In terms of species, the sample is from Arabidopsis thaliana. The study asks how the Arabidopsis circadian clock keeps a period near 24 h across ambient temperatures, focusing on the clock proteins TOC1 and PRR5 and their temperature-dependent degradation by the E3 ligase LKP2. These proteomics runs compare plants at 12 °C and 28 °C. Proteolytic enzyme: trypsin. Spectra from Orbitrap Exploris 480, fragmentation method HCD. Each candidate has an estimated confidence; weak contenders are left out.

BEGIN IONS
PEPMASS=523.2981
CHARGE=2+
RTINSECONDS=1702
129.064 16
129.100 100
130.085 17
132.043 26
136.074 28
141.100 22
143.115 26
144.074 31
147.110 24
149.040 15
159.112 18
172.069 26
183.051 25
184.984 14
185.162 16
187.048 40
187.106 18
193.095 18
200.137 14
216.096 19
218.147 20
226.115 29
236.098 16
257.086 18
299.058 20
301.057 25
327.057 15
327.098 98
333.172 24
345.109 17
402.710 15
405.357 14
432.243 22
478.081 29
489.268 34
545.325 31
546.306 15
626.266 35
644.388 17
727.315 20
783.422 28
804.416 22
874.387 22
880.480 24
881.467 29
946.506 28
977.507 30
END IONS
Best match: VSSQVLVDAK
ID confidence: 99%
Competing matches: none
Calculated mass: 1044.5815 Da; Share of listed intensity explained: 30%; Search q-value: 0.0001; Neutral mass: 1044.582 Da; Order taken from the database: S3-Q4
Annotated peaks: 129.10 [y1-H2O]; 130.09 [y1-NH3]; 147.11 [y1]; 159.11 [a2]; 187.11 [b2]; 200.14 [y2-H2O]; 218.15 [y2]; 333.17 [y3]; 432.24 [y4]; 545.33 [y5]; 644.39 [y6]; 881.47 [b9-H2O]; 946.51 [y9]